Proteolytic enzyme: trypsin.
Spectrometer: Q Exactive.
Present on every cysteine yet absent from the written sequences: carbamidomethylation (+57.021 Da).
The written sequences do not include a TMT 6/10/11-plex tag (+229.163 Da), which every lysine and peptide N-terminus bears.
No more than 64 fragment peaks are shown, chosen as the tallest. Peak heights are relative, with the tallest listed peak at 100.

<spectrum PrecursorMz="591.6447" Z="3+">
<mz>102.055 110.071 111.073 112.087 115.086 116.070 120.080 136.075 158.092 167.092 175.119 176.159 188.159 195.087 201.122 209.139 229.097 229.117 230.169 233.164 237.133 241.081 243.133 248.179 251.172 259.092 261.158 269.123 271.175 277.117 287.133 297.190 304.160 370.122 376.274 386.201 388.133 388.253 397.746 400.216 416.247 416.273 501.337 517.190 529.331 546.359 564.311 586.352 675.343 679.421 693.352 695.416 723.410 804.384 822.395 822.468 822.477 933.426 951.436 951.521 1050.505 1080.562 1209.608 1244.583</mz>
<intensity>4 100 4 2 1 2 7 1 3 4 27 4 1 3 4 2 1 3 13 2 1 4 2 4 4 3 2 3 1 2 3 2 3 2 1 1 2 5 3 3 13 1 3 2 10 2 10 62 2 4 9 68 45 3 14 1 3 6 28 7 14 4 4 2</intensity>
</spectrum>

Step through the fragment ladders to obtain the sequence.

For the precursor at m/z 591.6447 in charge state 3+, the neutral mass is 1771.912 Da.

y fragments, read from the C-terminus, starting with one water and one proton (19.018):
y1 175.119: +156.101 = R
y2 304.160: +129.041 = E
y4 564.311: +260.151 = a mass that would fit F + L/I
y5 693.352: +129.041 = E
y6 822.395: +129.043 = E
y7 951.436: +129.041 = E
y8 1050.505: +99.069 = V
y10 1244.583: +194.078 = a mass that would fit G + H
MH+ exceeds the last y ion by 528.34, corresponding to a mass that would fit L/I + W, after taking off the terminal +229.16

From the N-terminus, the b series, with one proton (1.007) as its origin:
b1 416.247: +415.240 = W with the terminal +229.16
b2 529.331: +113.084 = L/I
b3 586.352: +57.021 = G
b4 723.410: +137.058 = H
b5 822.477: +99.067 = V
b6 951.521: +129.044 = E
b7 1080.562: +129.041 = E
b8 1209.608: +129.046 = E

So far the sequence reads WLGHVEEE<260.151>ER, with masses in place of the unread parts. L stands for leucine or isoleucine, which have the same mass.

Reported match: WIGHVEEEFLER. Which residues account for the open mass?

FL accounts for the 260.151 gap (calc. 260.152).
Total: 1771.910 Da calculated, 1771.912 Da from the precursor.

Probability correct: 0.99
Peak assignments:
* 110.071 = imm(H)
* 695.416 = a(4)
* 586.352 = b(3)
* 723.410 = b(4)
* 951.436 = y(7)
* 175.119 = y(1)
* 822.395 = y(6)
* 1050.505 = y(8)
* 416.247 = b(1)
* 230.169 = cleaved tag
* 529.331 = b(2)
* 564.311 = y(4)
* 693.352 = y(5)
* 120.080 = imm(F)
* 951.521 = b(6)
* 933.426 = y(7)-H2O
* 388.253 = a(1)
* 102.055 = imm(E)
* 111.073 = imm(H) iso1
* 201.122 = int. VE-CO
* 1080.562 = b(7)
* 1209.608 = b(8)
* 167.092 = int. GH-CO
* 241.081 = int. EE-H2O
* 229.117 = int. VE
* 259.092 = int. EE
* 158.092 = y(1)-NH3
* 400.216 = y(3)-NH3
* 822.477 = b(5)
* 287.133 = y(2)-NH3
* 195.087 = int. GH
* 501.337 = a(2)
* 304.160 = y(2)
* 804.384 = y(6)-H2O
* 112.087 = imm(R-NH3)
* 388.133 = int. EEE
* 370.122 = int. EEE-H2O
* 243.133 = int. LE
* 277.117 = int. EF
* 675.343 = y(5)-H2O
* 261.158 = int. FL
* 1244.583 = y(10)
* 233.164 = int. FL-CO
* 209.139 = int. HV-CO
* 237.133 = int. HV